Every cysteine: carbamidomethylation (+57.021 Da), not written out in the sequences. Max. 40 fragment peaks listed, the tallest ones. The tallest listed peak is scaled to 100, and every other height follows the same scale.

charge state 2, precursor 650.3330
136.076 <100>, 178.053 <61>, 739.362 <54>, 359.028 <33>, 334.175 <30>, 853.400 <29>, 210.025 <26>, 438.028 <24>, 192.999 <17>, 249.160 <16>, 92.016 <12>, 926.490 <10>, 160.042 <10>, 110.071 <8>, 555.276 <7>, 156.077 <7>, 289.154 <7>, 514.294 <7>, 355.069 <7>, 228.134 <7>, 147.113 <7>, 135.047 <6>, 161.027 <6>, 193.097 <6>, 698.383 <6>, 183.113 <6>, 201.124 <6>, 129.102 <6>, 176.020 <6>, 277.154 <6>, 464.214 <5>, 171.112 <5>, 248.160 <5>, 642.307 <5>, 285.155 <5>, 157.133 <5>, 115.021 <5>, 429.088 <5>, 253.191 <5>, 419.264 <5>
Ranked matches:
#1 IGYINPSSGYTK (99%)
Modified residues: none
Formula: C59H90N14O19
Calculated mass: 1298.6507 Da
Error: +0.6 ppm
Share of listed intensity explained: 48%
Bond coverage: 8 of 11
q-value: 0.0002
Neutral mass: 1298.651 Da
Specificity: one end was not made by the enzyme
Order not shown by the fragments: I1-G2, S8-Y10
Peak labels:
147.11 → y1
248.16 → y2
555.28 → y5
642.31 → y6
739.36 → y7
853.40 → y8
171.11 → b2
334.18 → b3
129.10 → y1-H2O
228.13 → internal-IN
249.16 → internal-YI-CO
277.15 → internal-YI
136.08 → Y immonium

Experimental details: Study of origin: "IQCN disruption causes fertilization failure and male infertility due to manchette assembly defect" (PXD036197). The specimen is from Mus musculus. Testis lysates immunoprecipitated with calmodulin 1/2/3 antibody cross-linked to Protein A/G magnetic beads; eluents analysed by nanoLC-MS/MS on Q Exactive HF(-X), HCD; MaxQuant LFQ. Sample details: strain: C57BL/6J; material: testis; time: 8 weeks of age; extract: calmodulin immunoprecipitation eluate. For digestion, trypsin was used. Analysis was carried out on Q Exactive HF. These are deconvoluted peaks, so an ion of higher charge, the precursor included, can appear at its 1+ m/z.